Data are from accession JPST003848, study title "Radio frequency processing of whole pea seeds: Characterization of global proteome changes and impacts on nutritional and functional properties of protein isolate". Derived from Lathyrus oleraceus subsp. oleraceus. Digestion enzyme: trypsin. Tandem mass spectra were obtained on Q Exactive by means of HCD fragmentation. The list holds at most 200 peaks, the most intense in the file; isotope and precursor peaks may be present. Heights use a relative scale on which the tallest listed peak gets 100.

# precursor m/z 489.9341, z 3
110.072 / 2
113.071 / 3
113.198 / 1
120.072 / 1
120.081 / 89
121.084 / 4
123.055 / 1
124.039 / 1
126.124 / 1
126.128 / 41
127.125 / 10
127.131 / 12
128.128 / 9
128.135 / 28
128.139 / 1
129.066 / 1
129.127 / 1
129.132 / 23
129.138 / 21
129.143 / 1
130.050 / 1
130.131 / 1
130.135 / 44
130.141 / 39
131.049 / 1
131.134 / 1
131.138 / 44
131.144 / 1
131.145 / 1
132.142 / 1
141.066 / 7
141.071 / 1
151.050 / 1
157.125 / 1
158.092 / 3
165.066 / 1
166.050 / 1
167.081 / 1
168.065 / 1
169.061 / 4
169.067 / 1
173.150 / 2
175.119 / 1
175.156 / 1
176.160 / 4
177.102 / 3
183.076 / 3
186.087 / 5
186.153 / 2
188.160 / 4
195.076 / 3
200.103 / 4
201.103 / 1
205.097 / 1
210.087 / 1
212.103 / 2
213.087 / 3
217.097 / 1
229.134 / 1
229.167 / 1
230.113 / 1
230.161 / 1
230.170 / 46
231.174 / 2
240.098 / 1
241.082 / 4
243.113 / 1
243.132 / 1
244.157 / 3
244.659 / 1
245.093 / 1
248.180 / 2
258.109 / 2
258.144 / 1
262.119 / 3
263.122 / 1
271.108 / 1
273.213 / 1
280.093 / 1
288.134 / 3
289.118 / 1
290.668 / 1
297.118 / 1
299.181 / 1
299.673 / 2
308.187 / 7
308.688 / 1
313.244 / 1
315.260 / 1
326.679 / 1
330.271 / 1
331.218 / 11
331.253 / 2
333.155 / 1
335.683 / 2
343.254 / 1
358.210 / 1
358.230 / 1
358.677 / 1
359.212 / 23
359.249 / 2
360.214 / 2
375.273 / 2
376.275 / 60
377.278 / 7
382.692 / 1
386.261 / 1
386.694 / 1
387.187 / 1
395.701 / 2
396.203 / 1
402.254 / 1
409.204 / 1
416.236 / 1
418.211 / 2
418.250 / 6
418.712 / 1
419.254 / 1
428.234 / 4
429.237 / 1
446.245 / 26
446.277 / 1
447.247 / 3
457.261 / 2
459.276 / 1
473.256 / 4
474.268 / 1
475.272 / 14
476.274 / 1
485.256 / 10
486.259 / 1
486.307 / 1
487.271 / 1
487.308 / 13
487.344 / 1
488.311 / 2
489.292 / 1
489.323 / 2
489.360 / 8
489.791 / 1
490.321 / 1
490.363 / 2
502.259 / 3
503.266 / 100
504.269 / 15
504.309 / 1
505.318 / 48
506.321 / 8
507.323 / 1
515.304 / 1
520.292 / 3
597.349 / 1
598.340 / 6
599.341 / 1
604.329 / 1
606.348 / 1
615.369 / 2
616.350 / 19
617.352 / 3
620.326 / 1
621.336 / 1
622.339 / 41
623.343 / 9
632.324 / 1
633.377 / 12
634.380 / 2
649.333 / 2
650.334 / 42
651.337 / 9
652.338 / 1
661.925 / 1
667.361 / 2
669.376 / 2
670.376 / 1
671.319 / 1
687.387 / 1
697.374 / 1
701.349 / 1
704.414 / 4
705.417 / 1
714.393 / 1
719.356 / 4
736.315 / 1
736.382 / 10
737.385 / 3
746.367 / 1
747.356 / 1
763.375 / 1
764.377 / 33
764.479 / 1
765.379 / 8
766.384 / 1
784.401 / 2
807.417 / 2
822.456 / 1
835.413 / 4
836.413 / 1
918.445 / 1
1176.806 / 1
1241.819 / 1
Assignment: [TMT6plex]-ESGFNAQEK[TMT6plex]
Certainty: 99%
Calculated monoisotopic mass: 1466.7771 Da; Share of listed intensity explained: 86%; Cleavages seen: 8 of 8; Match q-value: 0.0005; Measured neutral mass: 1466.780 Da; Order taken from the database: none
Assigned peaks:
| m/z | ion |
|---|---|
| 376.275 | y1+ |
| 505.318 | y2+ |
| 633.377 | y3+ |
| 704.414 | y4+ |
| 359.212 | b1+ |
| 446.245 | b2+ |
| 503.266 | b3+ |
| 650.334 | b4+ |
| 764.377 | b5+ |
| 835.413 | b6+ |
| 359.249 | y1-NH3+ |
| 487.308 | y2-H2O+ |
| 244.157 | y2-H2O++ |
| 615.369 | y3-H2O+ |
| 616.350 | y3-NH3+ |
| 308.187 | y3-H2O++ |
| 687.387 | y4-NH3+ |
| 428.234 | b2-H2O+ |
| 485.256 | b3-H2O+ |
| 632.324 | b4-H2O+ |
| 746.367 | b5-H2O+ |
| 747.356 | b5-NH3+ |
| 331.218 | a1+ |
| 418.250 | a2+ |
| 475.272 | a3+ |
| 622.339 | a4+ |
| 736.382 | a5+ |
| 807.417 | a6+ |
| 158.092 | internal NA-CO |
| 177.102 | internal GF-CO |
| 186.087 | internal NA |
| 200.103 | internal AQ |
| 205.097 | internal GF |
| 230.113 | internal QE-CO |
| 240.098 | internal QE-H2O |
| 258.109 | internal QE |
| 262.119 | internal FN |
| 333.155 | internal FNA |
| 120.081 | imm F |
| 230.170 | tag ion |
| 126.124 | tag reporter |
| 126.128 | tag reporter |
| 127.125 | tag reporter |
| 127.131 | tag reporter |
| 128.128 | tag reporter |
| 128.135 | tag reporter |
| 128.139 | tag reporter |
| 129.127 | tag reporter |
| 129.132 | tag reporter |
| 129.138 | tag reporter |
| 129.143 | tag reporter |
| 130.131 | tag reporter |
| 130.135 | tag reporter |
| 130.141 | tag reporter |
| 131.134 | tag reporter |
| 131.138 | tag reporter |
| 131.144 | tag reporter |
| 131.145 | tag reporter |
| 121.084 | imm F iso1 |
| 132.142 | tag reporter iso1 |
| 231.174 | tag ion iso1 |
| 244.659 | y2-H2O++ iso1 |
| 263.122 | internal FN iso1 |
| 308.688 | y3-H2O++ iso1 |
| 360.214 | b1+ iso1 |
| 377.278 | y1+ iso1 |
| 419.254 | a2+ iso1 |
| 429.237 | b2-H2O+ iso1 |
| 447.247 | b2+ iso1 |
| 476.274 | a3+ iso1 |
| 486.259 | b3-H2O+ iso1 |
| 488.311 | y2-H2O+ iso1 |
| 504.269 | b3+ iso1 |
| 506.321 | y2+ iso1 |
| 507.323 | y2+ iso2 |
| 617.352 | y3-NH3+ iso1 |
| 623.343 | a4+ iso1 |
| 634.380 | y3+ iso1 |
| 651.337 | b4+ iso1 |
| 652.338 | b4+ iso2 |
| 705.417 | y4+ iso1 |
| 737.385 | a5+ iso1 |
| 765.379 | b5+ iso1 |
| 766.384 | b5+ iso2 |
| 836.413 | b6+ iso1 |